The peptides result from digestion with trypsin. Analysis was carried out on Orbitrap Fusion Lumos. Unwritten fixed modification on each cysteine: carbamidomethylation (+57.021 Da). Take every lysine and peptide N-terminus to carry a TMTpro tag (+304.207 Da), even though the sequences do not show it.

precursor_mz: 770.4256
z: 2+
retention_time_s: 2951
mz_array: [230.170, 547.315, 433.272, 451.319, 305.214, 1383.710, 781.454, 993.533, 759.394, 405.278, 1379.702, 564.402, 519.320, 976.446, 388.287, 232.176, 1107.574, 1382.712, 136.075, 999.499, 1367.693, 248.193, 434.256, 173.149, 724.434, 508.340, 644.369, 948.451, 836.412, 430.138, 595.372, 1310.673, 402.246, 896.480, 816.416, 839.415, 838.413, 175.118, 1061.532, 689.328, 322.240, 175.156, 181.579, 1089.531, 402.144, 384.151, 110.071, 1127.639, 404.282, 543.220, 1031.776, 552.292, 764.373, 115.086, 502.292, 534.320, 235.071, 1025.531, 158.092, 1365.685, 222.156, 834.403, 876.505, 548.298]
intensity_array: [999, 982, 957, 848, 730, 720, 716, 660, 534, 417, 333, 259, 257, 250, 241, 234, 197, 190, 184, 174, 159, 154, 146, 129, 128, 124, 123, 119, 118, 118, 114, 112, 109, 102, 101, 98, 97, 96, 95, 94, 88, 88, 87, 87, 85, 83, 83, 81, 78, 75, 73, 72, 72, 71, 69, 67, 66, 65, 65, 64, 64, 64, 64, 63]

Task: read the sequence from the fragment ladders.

Taking the precursor at m/z 770.4256 with its charge of 2+, we get a neutral mass of 1538.837 Da.

Reading from the C-terminal end, the y series starts at water plus a proton (19.018):
y1 451.319: +432.301 = K(+304.21)
y2 564.402: +113.083 = L/I
y3 724.434: +160.032 = C(+57.02)
y4 781.454: +57.020 = G
y5 896.480: +115.026 = D
y6 993.533: +97.053 = P
y7 1107.574: +114.041 = N
Delta mass, final y ion to intact peptide (MH+): 432.27 = Q with the terminal +304.21

b ions: N-terminus first, starting mass one proton (1.007):
b1 433.272: +432.265 = Q with the terminal +304.21
b2 547.315: +114.043 = N
b3 644.369: +97.054 = P
b4 759.394: +115.025 = D
b5 816.416: +57.022 = G
b6 976.446: +160.030 = C(+57.02)
b7 1089.531: +113.085 = L/I
From the last b ion to the whole peptide (MH+ - H2O): 432.30 = K(+304.21)

With a calculated mass of 1538.837 Da, QNPDGCLK is the matched peptide. The ladders do not distinguish L from I.

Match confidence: 0.99
Peaks accounted for: 305.214: cleaved tag | 384.151: int(NPDG) | 405.278: a1+ | 430.138: int(PDGC) | 433.272: b1+ | 451.319: y1+ | 519.320: a2+ | 543.220: int(PDGCL) | 547.315: b2+ | 564.402: y2+ | 644.369: b3+ | 724.434: y3+ | 759.394: b4+ | 781.454: y4+ | 816.416: b5+ | 896.480: y5+ | 948.451: a6+ | 976.446: b6+ | 993.533: y6+ | 1061.532: a7+ | 1089.531: b7+ | 1107.574: y7+